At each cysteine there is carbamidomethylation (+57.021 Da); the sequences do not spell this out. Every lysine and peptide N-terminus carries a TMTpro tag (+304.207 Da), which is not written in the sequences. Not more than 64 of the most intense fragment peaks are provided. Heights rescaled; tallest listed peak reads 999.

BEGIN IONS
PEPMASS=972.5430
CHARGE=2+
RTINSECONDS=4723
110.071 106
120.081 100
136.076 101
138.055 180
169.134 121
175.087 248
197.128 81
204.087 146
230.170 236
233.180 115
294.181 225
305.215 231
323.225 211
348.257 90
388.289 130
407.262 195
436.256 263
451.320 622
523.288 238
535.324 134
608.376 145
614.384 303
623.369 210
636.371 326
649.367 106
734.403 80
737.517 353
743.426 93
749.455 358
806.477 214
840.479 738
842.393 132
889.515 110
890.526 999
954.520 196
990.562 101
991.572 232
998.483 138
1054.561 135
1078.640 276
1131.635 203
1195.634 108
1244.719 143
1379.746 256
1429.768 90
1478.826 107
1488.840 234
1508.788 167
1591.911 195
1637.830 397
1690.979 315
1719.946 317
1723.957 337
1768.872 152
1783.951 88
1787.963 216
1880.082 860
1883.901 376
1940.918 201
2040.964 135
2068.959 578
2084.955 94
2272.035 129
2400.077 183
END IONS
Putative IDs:
1. MSILGM(ox)TPGLGDK - 99%
Mods: oxidation on M6
Chemical formula: C72[13C]14H148N16[15N]4O25S2
Monoisotopic mass: 1943.0717 Da
Intensity explained: 32%
Bonds covered: 9 of 12
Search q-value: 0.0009
Organism: Rattus norvegicus
Precursor neutral mass: 1943.071 Da
Fragment matches: 890.526: y6; 451.320: y1; 749.455: b4; 636.371: b3; 436.256: b1; 523.288: b2; 991.572: y7; 305.215: whole tag; 806.477: b5; 623.369: y3; 1131.635: y9-CH4SO; 608.376: a3; 1244.719: y10-CH4SO; 1054.561: b7; 889.515: b6-CH4SO; 1195.634: y9; 990.562: b7-CH4SO; 1429.768: b12-CH4SO

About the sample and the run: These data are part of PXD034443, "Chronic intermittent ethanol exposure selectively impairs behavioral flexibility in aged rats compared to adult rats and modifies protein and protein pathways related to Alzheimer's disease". organism=Rattus norvegicus. Sample conditions: material: hippocampus; time: aged (70 weeks old at start); tmt mix: ethanol gavage and water gavage rats; fraction: 15. The digestion used trypsin. Mass spectrometer used: Q Exactive HF.